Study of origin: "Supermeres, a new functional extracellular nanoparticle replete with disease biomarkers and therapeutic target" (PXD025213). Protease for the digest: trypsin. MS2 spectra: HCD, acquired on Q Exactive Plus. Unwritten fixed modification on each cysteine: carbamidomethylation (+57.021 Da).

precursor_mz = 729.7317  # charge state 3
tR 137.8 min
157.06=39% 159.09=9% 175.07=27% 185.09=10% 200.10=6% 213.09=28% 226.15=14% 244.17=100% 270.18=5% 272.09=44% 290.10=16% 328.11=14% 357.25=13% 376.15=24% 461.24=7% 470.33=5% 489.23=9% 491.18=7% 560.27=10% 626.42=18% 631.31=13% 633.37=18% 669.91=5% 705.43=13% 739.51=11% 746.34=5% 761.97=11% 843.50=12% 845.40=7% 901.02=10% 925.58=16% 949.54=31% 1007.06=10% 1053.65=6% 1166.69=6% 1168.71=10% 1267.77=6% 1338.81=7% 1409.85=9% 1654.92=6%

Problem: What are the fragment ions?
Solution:
y2 244.17
y3 357.25
y4 470.33
y6 626.42
y7 739.51
y8 925.58
y10 1168.71
y11 1267.77
y12 1338.81
y12^2+ 669.91
y13 1409.85
y13^2+ 705.43
y14^2+ 761.97
y15^2+ 843.50
y16^2+ 901.02
y17^2+ 949.54
y17^3+ 633.37
y18^2+ 1007.06
b2 175.07
b3 290.10
y2-H2O 226.15
b2-H2O 157.06
b3-H2O 272.09
internal-DP-CO 185.09
internal-DP 213.09
internal-LGV 270.18
internal-DPD 328.11
internal-PDY 376.15
internal-PDYL 489.23
internal-DPDY 491.18
internal-PDYLA 560.27
internal-PDYLAA 631.31
imm. W 159.09

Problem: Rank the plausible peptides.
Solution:
  SSDPDYLAAVDKWLGVLLPK [99%]